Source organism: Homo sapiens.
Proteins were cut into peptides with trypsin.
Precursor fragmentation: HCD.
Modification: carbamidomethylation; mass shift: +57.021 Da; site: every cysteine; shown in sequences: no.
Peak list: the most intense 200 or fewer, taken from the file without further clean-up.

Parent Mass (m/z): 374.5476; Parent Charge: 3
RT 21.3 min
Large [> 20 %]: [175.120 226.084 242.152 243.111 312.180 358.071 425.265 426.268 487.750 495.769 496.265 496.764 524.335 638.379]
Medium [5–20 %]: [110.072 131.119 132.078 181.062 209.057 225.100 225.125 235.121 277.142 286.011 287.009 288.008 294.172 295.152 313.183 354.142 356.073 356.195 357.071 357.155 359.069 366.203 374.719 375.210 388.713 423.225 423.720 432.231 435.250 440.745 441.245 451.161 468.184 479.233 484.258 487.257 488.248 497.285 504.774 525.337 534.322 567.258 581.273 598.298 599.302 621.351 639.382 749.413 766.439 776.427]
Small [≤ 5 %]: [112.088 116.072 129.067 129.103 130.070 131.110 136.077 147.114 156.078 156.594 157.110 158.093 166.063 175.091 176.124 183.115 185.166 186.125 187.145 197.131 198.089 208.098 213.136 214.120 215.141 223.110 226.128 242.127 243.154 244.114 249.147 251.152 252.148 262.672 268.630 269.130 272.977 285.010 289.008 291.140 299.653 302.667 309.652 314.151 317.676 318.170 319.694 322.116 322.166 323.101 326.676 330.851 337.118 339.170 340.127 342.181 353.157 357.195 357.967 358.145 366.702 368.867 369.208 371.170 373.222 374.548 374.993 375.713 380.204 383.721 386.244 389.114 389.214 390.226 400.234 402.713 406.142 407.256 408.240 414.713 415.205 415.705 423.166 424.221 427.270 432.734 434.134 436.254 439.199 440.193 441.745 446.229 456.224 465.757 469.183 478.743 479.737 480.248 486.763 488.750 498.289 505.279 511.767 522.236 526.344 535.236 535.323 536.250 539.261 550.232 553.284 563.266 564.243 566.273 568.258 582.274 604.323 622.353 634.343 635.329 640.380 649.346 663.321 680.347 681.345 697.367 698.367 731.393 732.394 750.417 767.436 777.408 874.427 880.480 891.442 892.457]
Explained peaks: 110.07 immonium H; 112.09 immonium R-NH3; 156.59 y2 2+; 157.11 y1-H2O; 158.09 y1-NH3; 175.12 y1; 176.12 y1 iso1; 186.13 int NV-CO; 213.14 y3 2+; 214.12 int NV; 225.13 b2-NH3; 226.13 b2-NH3 iso1; 242.15 b2; 243.11 int QN; 243.15 b2 iso1; 244.11 int QN iso1; 251.15 int IH; 262.67 y4 2+; 294.17 y2-H2O; 295.15 y2-NH3; 312.18 y2; 313.18 y2 iso1; 319.69 y5 2+; 339.17 b3-NH3; 342.18 int QNV; 356.20 b3; 357.16 int NQN; 357.20 b3 iso1; 371.17 int QNQ; 374.55 precursor 3+; 383.72 y6 2+; 407.26 y3-H2O; 408.24 y3-NH3; 425.27 y3; 426.27 y3 iso1; 427.27 y3 iso2; 432.23 y7-NH3 2+; 432.73 y7-NH3 2+ iso1; 440.75 y7 2+; 441.25 y7 2+ iso1; 441.75 y7 2+ iso2; 456.22 int NQNV; 484.26 b4; 496.27 y8-NH3 2+; 496.76 y8-NH3 2+ iso1; 504.77 y8 2+; 505.28 y8 2+ iso1; 524.34 y4; 525.34 y4 iso1; 526.34 y4 iso2; 581.27 b5-NH3; 582.27 b5-NH3 iso1; 598.30 b5; 599.30 b5 iso1; 621.35 y5-NH3; 622.35 y5-NH3 iso1; 638.38 y5; 639.38 y5 iso1; 640.38 y5 iso2; 680.35 b6-NH3; 681.35 b6-NH3 iso1; 697.37 b6; 698.37 b6 iso1; 749.41 y6-NH3; 750.42 y6-NH3 iso1; 766.44 y6; 767.44 y6 iso1; 880.48 y7
Best candidate: IQNQNVIHR
Confidence in the match: 99%
Runners-up: none found
Mods: none
Molecular formula: C47H80N18O14
Precursor error: +9.6 ppm
Observed mass: 1120.621 Da